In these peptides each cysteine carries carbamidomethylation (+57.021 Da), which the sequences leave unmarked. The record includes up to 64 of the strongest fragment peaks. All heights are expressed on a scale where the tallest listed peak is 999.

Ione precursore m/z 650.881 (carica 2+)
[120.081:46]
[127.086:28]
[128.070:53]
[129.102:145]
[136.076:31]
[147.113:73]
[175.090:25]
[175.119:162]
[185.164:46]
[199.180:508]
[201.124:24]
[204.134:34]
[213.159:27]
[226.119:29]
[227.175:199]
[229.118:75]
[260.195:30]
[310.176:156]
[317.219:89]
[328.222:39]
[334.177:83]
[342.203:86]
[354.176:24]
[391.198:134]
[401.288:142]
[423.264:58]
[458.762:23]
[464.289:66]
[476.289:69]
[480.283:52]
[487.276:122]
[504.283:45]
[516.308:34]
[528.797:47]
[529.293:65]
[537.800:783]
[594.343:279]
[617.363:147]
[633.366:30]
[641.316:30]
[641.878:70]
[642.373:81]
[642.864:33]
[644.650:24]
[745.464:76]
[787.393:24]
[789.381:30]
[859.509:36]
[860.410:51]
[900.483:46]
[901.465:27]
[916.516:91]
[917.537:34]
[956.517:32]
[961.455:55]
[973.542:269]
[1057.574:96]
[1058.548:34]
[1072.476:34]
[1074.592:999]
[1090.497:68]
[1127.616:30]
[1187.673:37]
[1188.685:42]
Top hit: IITGGNKTDILR
Estimated confidence: near certain, 99%
Not ruled out: -
Modified residues: none; Molecular formula: C56H101N17O18; Matched intensity: 71%; Bonds covered: 10 of 11; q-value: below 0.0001; From protein: Retinal-specific phospholipid-transporting ATPase ABCA4 (ABCA4, P78363); Species: Homo sapiens; Precursor neutral mass: 1299.747 Da; Order not fixed by the main ion series: none
Annotated peaks: 1074.592 y10 | 537.800 y10²⁺ | 199.180 a2 | 594.343 y11²⁺ | 973.542 y9 | 227.175 b2 | 175.119 y1 | 617.363 y5 | 401.288 y3 | 487.276 y9²⁺ | 1057.574 y10-NH3 | 916.516 y8 | 342.203 DIL internal | 642.373 parent-NH3²⁺ | 745.464 y6 | 229.118 DI internal | 641.878 parent-H2O²⁺ | 529.293 y10-NH3²⁺ | 528.797 y10-H2O²⁺ | 900.483 b9 | 1188.685 y11 iso1 | 328.222 b3 | 1187.673 y11 | 859.509 y7 | 516.308 y4 | 956.517 y9-NH3 | 201.124 DI-CO internal | 458.762 y8²⁺

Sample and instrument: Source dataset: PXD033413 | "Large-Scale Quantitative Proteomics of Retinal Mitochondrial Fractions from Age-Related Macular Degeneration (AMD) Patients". The sample under study is from Homo sapiens. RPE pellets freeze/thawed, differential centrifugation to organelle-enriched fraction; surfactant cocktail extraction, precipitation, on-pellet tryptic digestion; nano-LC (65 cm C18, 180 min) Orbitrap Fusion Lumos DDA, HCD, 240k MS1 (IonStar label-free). Cleavage enzyme: trypsin. Source instrument: Orbitrap Fusion Lumos.